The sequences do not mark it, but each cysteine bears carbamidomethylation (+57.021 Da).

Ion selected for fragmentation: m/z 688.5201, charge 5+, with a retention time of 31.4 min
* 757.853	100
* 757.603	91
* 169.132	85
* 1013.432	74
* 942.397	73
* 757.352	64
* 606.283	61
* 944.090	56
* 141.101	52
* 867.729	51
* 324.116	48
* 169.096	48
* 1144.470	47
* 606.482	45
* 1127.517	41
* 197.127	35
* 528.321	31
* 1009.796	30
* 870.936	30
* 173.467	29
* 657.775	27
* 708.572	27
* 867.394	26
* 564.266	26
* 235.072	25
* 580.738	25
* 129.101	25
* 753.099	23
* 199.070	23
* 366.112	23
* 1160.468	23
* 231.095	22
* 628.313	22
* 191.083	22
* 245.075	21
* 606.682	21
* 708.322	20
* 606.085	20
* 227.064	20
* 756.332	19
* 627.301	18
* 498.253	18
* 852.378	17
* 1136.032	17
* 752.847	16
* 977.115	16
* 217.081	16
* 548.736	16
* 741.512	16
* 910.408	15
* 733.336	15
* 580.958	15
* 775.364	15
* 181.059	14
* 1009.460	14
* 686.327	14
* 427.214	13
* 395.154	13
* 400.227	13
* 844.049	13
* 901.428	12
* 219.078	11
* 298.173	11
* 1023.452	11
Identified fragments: 400.227 [y(3)]; 528.321 [y(4)]; 901.428 [y(7)]; 1127.517 [y(9)]; 564.266 [y(9)²⁺]; 628.313 [y(10)²⁺]; 1023.452 [y(17)²⁺]; 1136.032 [y(19)²⁺]; 867.394 [y(22)³⁺]; 944.090 [y(24)³⁺]; 977.115 [y(25)³⁺]; 1009.460 [y(26)³⁺]; 245.075 [b(2)]; 910.408 [b(9)]; 227.064 [b(2)-H2O]; 324.116 [b(3)-H2O]; 395.154 [b(4)-H2O]; 217.081 [a(2)]; 298.173 [PVT internal]; 427.214 [PVTE internal]; 498.253 [PVTEA internal]; 867.729 [y(22)³⁺ M+1]; 1009.796 [y(26)³⁺ M+1]
Ranked matches:
  EDPAPVTEAEEPKESSEKDDKPEEEDKPQR (confidence 0.90)
PTMs: none | Calculated mass: 3437.5594 Da | Matched intensity: 28% | Cleavages seen: 13 of 29 | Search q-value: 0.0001 | Precursor neutral mass: 3437.564 Da

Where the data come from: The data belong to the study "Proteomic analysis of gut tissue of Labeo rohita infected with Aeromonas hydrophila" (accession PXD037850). Species sampled: Labeo rohita. The peptides come from proteins digested with trypsin. Fragment spectra were generated by HCD and measured on Orbitrap Fusion.